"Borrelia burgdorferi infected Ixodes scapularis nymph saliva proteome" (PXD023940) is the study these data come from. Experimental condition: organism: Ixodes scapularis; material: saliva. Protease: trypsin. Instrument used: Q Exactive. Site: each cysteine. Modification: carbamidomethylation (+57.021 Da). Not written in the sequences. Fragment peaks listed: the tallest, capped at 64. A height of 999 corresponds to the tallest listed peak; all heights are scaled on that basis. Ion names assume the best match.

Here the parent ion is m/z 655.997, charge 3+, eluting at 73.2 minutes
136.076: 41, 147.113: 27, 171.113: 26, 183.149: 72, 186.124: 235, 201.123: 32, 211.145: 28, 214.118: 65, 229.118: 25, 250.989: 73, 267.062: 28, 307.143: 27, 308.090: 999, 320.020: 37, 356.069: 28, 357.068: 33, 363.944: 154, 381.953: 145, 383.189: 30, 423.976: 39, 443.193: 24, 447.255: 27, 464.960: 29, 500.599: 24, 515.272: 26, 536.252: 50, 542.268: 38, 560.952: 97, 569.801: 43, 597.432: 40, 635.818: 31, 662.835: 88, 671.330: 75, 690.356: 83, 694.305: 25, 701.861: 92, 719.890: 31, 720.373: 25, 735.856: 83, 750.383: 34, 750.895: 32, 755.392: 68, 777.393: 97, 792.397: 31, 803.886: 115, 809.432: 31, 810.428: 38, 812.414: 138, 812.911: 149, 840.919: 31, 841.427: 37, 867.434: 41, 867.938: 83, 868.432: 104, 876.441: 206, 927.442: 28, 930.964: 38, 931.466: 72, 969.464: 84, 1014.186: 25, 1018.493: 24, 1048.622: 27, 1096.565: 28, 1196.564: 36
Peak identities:
mz,ion
542.268,y(4)+
809.432,y(7)+ +GPL
969.464,y(8)+ +C
635.818,y(11)++ +STL
671.330,y(12)++ +A
735.856,y(13)++ +E
792.397,y(14)++ +L
840.919,y(15)++ +P
560.952,y(15)+++
171.113,b(2)+ +LG
383.189,b(4)+ +DP
1196.564,b(12)-H2O+
841.427,y(15)++ 13C
Rank 1: LGDPLEASTLCGPLHTER
P(correct): 90%
Lower-ranked matches: n/a
Mods: only the fixed ones; Formula: C83H136N24O29S; Calculated mass: 1964.9626 Da; Explained intensity: 14%; Measured neutral mass: 1964.969 Da